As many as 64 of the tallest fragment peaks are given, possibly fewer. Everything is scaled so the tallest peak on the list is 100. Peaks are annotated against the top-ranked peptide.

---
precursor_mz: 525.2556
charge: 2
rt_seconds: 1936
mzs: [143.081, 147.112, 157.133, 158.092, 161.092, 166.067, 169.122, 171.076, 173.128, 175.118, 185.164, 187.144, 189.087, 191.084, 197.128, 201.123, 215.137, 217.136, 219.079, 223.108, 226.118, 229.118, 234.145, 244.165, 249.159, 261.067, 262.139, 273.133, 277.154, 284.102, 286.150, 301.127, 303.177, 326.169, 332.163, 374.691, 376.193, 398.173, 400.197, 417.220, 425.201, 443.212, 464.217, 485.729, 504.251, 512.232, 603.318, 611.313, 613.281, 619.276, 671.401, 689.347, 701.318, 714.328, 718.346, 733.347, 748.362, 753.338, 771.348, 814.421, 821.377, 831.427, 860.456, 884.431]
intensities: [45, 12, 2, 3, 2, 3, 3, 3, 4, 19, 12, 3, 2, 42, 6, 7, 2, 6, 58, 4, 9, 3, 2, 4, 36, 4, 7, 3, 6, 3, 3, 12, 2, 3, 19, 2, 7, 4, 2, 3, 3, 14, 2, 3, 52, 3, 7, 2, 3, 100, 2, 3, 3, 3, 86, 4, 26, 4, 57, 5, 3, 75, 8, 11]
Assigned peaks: 175.118: y1 +R, 303.177: y2 +Q, 417.220: y3 +N, 504.251: y4 +S, 619.276: y5 +D, 718.346: y6 +V, 831.427: y7 +L, 219.079: b2 +SM, 332.163: b3 +L, 158.092: y1-NH3, 286.150: y2-NH3, 400.197: y3-NH3, 701.318: y6-NH3, 191.084: a2
Candidate: SMLVDSNQR
Estimated confidence: 99%
Next best: none
Modifications: none | Molecular formula: C41H72N14O16S | Theoretical neutral mass: 1048.4971 Da | Mass error: -0.5 ppm | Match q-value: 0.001 | Precursor neutral mass: 1048.497 Da

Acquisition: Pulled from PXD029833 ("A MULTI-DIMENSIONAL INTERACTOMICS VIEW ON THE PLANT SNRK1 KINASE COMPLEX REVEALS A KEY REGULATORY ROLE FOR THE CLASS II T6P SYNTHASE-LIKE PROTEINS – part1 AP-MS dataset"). The origin of the sample is Arabidopsis thaliana. Protease used: trypsin.